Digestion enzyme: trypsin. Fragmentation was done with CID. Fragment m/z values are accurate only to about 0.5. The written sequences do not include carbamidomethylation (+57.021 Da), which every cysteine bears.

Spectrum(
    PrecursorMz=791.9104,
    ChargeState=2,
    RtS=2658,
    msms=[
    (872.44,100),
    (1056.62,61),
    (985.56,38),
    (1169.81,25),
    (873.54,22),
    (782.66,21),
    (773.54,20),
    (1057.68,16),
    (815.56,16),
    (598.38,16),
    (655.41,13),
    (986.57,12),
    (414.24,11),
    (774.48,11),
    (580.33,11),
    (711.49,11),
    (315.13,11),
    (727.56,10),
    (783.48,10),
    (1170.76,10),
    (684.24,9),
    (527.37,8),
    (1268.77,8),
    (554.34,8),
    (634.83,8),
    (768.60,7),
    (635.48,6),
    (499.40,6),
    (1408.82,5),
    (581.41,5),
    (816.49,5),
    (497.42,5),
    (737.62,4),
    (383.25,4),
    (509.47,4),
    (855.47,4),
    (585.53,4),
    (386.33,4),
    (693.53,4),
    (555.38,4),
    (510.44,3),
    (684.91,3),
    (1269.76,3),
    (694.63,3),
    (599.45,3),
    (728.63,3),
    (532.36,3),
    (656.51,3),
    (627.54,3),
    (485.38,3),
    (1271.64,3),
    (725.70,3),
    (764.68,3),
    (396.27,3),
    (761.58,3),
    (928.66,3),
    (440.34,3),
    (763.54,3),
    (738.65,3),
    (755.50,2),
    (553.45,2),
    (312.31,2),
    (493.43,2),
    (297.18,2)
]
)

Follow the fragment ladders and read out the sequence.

The neutral mass of the precursor (m/z 791.9104, 2+) is 1581.806 Da.

Stepping through the y ions from the C-terminus, beginning from water plus a proton (19.018):
y2 312.31: +293.29 = possibly H + R
y3 440.34: +128.03 = K/Q
y4 497.42: +57.08 = G
y5 554.34: +56.92 = G
y6 655.41: +101.07 = T
y7 815.56: +160.15 = C(+57.02)
y8 872.44: +56.88 = G
y9 985.56: +113.12 = L/I
y10 1056.62: +71.06 = A
y11 1169.81: +113.19 = L/I
y12 1268.77: +98.96 = V
MH+ minus the last y ion: 314.04 = possibly K/Q + W

Series: b; read from: N-terminus; start: a proton (1.007):
b ion 315.13: +314.12 = possibly K/Q + W
b ion 414.24: +99.11 = V
b ion 527.37: +113.13 = L/I
b ion 598.38: +71.01 = A
b ion 711.49: +113.11 = L/I
b ion 768.60: +57.11 = G
b ion 928.66: +160.06 = C(+57.02)
b ion 1271.64: +342.98 = residues not identified by this step
b ion 1408.82: +137.18 = H
Final b -> MH+ less water: 155.98 = R

Combined: [gap 314.12]VLALGCTGG(K/Q)HR. These steps give only the mass of each gap. I and L are not distinguished.

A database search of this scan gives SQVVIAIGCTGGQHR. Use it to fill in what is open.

314.12 Da is SQV, whose residues add up to 314.159.
Peptide mass: 1581.805 Da (calculated).

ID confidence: very high
Explained peaks: y2 +HR (312.31), y3 +Q (440.34), y4 +G (497.42), y5 +G (554.34), y6 +T (655.41), y7 +C (815.56), y8 +G (872.44), y9 +I (985.56), y9++ (493.43), y10 +A (1056.62), y11 +I (1169.81), y11++ (585.53), y12 +V (1268.77), b3 +SQV (315.13), b4 +V (414.24), b5 +I (527.37), b6 +A (598.38), b7 +I (711.49), b8 +G (768.60), b9 +C (928.66), b13 (1271.64), b14 +H (1408.82), y8-NH3 (855.47), b3-H2O (297.18), b4-H2O (396.27), b5-H2O (509.47), b6-H2O (580.33), b7-H2O (693.53), a4 (386.33), a5 (499.40), y5 isotope (555.38), b6 isotope (599.45), y6 isotope (656.51), y7 isotope (816.49), y8 isotope (873.54), y9 isotope (986.57), y10 isotope (1057.68), y11 isotope (1170.76), y12 isotope (1269.76)